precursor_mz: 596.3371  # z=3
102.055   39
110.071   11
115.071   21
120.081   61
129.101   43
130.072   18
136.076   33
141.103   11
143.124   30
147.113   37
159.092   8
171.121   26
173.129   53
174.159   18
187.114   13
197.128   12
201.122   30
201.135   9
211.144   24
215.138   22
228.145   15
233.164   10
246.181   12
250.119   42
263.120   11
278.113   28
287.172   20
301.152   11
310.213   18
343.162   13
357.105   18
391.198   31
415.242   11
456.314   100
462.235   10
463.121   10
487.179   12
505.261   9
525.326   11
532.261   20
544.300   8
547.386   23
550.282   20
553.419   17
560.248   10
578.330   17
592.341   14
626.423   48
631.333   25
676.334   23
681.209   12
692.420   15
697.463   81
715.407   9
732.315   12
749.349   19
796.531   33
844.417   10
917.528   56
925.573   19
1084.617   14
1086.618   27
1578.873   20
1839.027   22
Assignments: 147.113 y1, 246.181 y2, 456.314 y4, 626.423 y6, 697.463 y7, 796.531 y8, 925.573 y9, 278.113 b2, 391.198 b3, 462.235 b4, 749.349 b7, 129.101 y1-H2O, 732.315 b7-NH3, 844.417 b8-H2O, 250.119 a2, 310.213 PLV internal, 102.055 Imm-E, 136.076 Imm-Y
Best hit: NYLATGEIEVAGIPLVK
Conf.: 99%
Modifications: none
Molecular formula: C82H135N19O25
Backbone bonds with an ion: 11 of 16

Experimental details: The protein sample was treated with trypsin for digestion.